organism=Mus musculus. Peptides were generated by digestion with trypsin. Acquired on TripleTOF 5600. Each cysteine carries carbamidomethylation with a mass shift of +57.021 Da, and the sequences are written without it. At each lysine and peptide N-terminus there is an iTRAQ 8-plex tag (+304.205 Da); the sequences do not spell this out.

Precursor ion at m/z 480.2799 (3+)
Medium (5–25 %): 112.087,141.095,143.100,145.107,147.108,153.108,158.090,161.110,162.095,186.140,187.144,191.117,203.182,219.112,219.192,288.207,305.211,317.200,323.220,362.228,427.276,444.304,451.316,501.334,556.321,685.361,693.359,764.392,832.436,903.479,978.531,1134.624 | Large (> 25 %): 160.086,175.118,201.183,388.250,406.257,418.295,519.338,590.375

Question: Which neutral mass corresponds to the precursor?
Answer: The calculation (m/z − 1.00728) × 3 returns 1437.818 Da.

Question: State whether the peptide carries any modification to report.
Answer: Nope.

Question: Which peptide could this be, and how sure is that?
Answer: TLAFEELRR - 0.99

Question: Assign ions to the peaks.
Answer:
175.118,y1
444.304,y3
406.257,b1
519.338,b2
590.375,b3
158.090,y1-NH3
427.276,y3-NH3
556.321,y4-NH3
685.361,y5-NH3
832.436,y6-NH3
903.479,y7-NH3
501.334,b2-H2O
112.087,imm R-NH3
305.211,whole tag